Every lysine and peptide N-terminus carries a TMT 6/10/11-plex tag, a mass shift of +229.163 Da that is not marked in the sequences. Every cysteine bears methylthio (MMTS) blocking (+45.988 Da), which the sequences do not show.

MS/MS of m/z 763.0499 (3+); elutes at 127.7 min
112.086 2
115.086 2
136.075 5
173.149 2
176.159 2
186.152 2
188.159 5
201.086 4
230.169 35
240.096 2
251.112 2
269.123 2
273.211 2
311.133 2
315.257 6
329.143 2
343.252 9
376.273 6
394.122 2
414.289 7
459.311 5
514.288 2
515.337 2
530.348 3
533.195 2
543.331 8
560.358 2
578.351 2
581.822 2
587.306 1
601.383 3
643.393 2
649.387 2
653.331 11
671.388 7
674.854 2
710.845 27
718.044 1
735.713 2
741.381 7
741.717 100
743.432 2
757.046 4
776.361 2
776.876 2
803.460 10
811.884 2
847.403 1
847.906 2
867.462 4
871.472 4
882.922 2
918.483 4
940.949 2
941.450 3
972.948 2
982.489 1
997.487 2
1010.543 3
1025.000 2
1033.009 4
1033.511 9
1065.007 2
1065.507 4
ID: LAEQAERYDDMAAAM[+15.9949]K - uncertain; else LAEQAERYDDMASAMK - uncertain
More than one peptide fits the precursor and some of the fragments.
Neutral mass: 2286.128 Da
Peak annotations, assuming the first: 112.086 (immonium R-NH3) | 136.075 (immonium Y) | 230.169 (cleaved tag) | 311.133 (internal AEQ-H2O) | 315.257 (a1) | 329.143 (internal AEQ) | 343.252 (b1) | 376.273 (y1) | 394.122 (internal YDD) | 414.289 (b2) | 459.311 (y2-CH4SO) | 514.288 (b7++) | 515.337 (a3) | 530.348 (y3-CH4SO) | 543.331 (b3) | 587.306 (b8-NH3++) | 601.383 (y4-CH4SO) | 643.393 (a4) | 653.331 (b9++) | 671.388 (b4) | 710.845 (b10++) | 741.717 (precursor-CH4SO+++) | 757.046 (precursor-H2O+++) | 776.361 (b11++) | 803.460 (y6-CH4SO) | 811.884 (b12++) | 847.403 (b13++) | 847.906 (b13++ isotope) | 867.462 (y6) | 871.472 (b6) | 882.922 (b14++) | 918.483 (y7-CH4SO) | 940.949 (y15-CH4SO++) | 941.450 (y15-CH4SO++ isotope) | 972.948 (y15++) | 982.489 (y7) | 1010.543 (b7-NH3) | 1033.511 (y8-CH4SO)

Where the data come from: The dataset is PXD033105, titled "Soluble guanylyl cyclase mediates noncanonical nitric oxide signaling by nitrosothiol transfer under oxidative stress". The study covers Mus musculus and Rattus norvegicus. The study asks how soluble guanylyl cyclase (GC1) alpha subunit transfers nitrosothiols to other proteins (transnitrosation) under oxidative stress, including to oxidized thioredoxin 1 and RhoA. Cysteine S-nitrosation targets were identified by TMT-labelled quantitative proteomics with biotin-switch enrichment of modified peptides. Protein cleavage by trypsin. The instrument was Q Exactive HF.